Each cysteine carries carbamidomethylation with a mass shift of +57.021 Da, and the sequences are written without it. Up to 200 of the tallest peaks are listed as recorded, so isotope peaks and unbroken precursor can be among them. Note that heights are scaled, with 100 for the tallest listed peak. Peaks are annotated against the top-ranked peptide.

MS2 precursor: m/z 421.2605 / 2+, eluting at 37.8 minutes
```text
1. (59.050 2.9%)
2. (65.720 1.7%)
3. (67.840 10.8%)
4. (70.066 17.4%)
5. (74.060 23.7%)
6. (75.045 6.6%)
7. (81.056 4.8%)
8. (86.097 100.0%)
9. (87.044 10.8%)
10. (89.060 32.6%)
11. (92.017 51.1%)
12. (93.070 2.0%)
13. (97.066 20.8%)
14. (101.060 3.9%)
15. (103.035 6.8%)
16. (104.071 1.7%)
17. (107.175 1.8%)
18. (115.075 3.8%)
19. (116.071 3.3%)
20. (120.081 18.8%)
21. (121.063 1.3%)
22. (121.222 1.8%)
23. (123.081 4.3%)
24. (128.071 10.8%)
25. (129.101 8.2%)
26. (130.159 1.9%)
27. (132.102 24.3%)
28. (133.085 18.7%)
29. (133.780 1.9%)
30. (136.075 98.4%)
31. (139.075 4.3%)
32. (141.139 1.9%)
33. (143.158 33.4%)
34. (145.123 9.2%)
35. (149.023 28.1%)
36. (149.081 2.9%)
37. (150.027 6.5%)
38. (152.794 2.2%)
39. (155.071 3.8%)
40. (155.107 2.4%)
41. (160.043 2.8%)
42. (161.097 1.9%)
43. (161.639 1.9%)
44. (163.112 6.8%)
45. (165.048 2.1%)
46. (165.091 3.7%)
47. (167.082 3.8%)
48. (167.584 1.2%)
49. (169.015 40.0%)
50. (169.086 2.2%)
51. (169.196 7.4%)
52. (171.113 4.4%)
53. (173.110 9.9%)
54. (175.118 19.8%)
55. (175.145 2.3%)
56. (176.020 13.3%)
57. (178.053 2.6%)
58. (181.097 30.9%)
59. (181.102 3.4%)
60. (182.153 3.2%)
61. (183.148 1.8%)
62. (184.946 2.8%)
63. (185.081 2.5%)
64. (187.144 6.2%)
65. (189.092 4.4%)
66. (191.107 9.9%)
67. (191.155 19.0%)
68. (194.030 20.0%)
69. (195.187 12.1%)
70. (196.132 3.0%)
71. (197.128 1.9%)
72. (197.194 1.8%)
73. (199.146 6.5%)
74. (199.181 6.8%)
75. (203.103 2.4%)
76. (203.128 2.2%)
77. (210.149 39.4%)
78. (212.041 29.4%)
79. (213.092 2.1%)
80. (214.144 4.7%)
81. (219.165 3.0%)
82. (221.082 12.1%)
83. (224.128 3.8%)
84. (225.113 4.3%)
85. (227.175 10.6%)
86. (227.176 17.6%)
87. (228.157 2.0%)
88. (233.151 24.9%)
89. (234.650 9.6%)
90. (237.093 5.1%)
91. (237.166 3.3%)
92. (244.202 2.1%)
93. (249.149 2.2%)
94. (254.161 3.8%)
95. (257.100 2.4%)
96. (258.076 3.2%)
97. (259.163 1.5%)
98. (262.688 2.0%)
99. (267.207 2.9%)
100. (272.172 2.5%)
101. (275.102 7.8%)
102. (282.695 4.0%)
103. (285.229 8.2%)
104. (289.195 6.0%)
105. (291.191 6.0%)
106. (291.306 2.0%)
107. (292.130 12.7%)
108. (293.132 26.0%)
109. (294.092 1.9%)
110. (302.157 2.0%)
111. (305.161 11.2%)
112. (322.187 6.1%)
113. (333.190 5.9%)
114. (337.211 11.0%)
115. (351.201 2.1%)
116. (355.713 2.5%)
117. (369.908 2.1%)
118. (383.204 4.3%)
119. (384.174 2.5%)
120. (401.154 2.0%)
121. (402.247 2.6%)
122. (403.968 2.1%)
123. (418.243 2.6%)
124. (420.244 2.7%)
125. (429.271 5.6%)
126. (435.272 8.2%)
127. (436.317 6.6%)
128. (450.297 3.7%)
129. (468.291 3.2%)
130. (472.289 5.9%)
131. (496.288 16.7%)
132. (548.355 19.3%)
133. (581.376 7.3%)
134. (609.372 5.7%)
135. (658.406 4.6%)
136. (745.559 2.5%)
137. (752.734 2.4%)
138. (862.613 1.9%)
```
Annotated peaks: immonium P at 70.066 | immonium T at 74.060 | immonium L/I at 86.097 | y1 at 132.102 | y2 at 233.151 | b2 at 254.161 | b6++ at 355.713 | b3 at 383.204 | a4 at 468.291 | b4 at 496.288 | a5 at 581.376 | b5 at 609.372
Sequence: PREIITL
Confidence: 0.40

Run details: The study examines the role of acylamino acid-releasing enzymes (AARE), proteases acting on oxidized proteins, in plant ageing in the moss Physcomitrella and in Arabidopsis. Proteomics here covers immunoprecipitations of Citrine-tagged PpAARE isoforms from Physcomitrella protonema to identify the tagged protein and its interaction partners, including other AARE isoforms. Conditions of this sample: organism: Physcomitrella patens. Peptides were produced with trypsin as the protease. Acquisition instrument: Q Exactive.